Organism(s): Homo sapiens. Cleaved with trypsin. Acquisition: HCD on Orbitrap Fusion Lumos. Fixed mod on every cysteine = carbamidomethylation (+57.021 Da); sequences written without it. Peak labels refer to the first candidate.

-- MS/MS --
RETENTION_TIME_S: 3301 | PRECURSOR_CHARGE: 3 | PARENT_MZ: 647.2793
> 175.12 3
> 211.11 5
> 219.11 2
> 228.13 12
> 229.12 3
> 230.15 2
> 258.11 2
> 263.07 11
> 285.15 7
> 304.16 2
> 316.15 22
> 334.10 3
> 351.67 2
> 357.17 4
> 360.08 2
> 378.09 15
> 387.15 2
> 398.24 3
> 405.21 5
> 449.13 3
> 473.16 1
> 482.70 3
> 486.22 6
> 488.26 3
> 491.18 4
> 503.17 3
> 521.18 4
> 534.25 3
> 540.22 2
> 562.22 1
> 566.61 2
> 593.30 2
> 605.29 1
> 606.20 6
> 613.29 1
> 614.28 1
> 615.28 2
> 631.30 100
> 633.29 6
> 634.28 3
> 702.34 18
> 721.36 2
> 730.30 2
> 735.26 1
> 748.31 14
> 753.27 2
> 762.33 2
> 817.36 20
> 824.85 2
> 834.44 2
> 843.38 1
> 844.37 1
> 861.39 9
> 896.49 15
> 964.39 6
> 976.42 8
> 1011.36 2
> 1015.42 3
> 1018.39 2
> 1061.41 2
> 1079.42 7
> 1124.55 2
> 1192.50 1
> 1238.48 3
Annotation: y1+ = 175.12, y2+ = 304.16, y3+ = 405.21, y4+ = 534.25, y5+ = 631.30, y5++ = 316.15, y6+ = 702.34, y6++ = 351.67, y7+ = 817.36, y8+ = 964.39, y8++ = 482.70, y9+ = 1079.42, y9++ = 540.22, y10+ = 1192.50, b2+ = 228.13, b3+ = 357.17, b4+ = 486.22, b5+ = 633.29, b6+ = 748.31, b7+ = 861.39, b8+ = 976.42, b10+ = 1238.48, y5-H2O+ = 613.29, y5-NH3+ = 614.28, y9-CH4SO+ = 1015.42, y9-H2O+ = 1061.41, b2-NH3+ = 211.11, b5-H2O+ = 615.28, b6-H2O+ = 730.30, b7-H2O+ = 843.38, b7-NH3+ = 844.37, a5+ = 605.29, int(DI) = 229.12, int(QE) = 258.11, int(DM(ox)) = 263.07, int(M(ox)DA) = 334.10, int(DM(ox)D) = 378.09, int(QEE) = 387.15, int(DM(ox)DA) = 449.13, int(DIDM(ox)) = 491.18, int(EEFD) = 521.18
Matches:
1) VQEEFDIDM(ox)DAPETER - firm
Modifications: oxidation on M9; Formula: C80H122N20O34S; Theoretical neutral mass: 1938.8153 Da; Mass error: +0.4 ppm; Share of listed intensity explained: 83%; Bonds covered: 14 of 15; Source protein: Calmodulin regulator protein PCP4 (PCP4, P48539); Location: 26-41; Observed mass: 1938.816 Da; Residues the ladder does not order: V1-Q2